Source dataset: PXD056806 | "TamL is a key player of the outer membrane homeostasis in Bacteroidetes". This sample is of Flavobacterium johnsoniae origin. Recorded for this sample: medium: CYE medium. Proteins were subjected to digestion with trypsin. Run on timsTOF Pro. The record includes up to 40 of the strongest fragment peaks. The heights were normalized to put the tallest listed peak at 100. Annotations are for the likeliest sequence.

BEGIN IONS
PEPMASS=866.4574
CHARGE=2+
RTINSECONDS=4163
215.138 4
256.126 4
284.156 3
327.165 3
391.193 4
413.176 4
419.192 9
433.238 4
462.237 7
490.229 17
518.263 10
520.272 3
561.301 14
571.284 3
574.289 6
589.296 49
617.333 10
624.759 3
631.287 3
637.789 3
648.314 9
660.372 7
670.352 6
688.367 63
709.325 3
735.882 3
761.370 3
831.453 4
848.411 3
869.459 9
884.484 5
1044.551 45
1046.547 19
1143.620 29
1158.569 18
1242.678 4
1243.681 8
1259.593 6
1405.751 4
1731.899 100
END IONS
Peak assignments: y5 (648.31), y7 +SI (848.41), y9 +PV (1044.55), y10 +V (1143.62), y11 +V (1242.68), y12 +Y (1405.75), b3 +APS (256.13), b4 +A (327.17), b5 +Y (490.23), b6 +V (589.30), b7 +V (688.37), b9 +PV (884.48), y5-NH3 (631.29), b6-H2O (571.28), b7-H2O (670.35), a5 (462.24), a6 (561.30), a7 (660.37), precursor (1731.90), internal PSAY (419.19), internal PSAYV (518.26)
Best match: APSAYVVPVSINNSWK
Estimated confidence: 0.90
PTMs: none
Formula: C80H122N20O23
Precursor mass error: +0.6 ppm
Share of listed intensity explained: 77%
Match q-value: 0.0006
Neutral mass: 1730.900 Da
Order taken from the database: A1-S3, P8-V9, S10-I11, N12-K16